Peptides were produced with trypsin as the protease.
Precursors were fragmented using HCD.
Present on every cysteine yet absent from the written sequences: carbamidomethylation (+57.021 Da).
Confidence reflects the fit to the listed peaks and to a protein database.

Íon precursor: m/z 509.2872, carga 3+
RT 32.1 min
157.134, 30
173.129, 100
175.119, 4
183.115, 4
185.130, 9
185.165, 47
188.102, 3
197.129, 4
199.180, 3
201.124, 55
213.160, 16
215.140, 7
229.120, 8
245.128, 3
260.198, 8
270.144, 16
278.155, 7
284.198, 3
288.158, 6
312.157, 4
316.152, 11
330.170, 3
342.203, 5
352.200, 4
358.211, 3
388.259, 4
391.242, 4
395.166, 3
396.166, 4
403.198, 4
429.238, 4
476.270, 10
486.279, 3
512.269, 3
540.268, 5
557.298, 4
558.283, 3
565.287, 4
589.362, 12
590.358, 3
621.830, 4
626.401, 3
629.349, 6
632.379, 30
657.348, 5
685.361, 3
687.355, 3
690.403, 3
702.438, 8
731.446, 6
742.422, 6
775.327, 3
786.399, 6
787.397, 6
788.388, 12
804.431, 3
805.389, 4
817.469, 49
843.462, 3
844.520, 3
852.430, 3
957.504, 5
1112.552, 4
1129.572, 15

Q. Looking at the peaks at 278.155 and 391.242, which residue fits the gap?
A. Subtraction gives 113.087, which matches the residue mass of leucine or isoleucine (L/I) (113.084).

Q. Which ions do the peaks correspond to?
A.
278.155: y2
391.242: y3
629.349: y5
742.422: y6
843.462: y7
957.504: y8
1129.572: y10
565.287: y10 2+
621.830: y11 2+
657.348: y12 2+
213.160: b2
284.198: b3
1112.552: y10-NH3
185.165: a2
352.200: internal ITH

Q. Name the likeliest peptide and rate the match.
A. VIAIGDNTITHLMK (99%)
Probable co-eluting peptide: SSLVPFIQK (2+), giving b3 288.158, y3 388.259, y5 632.379, y6 731.446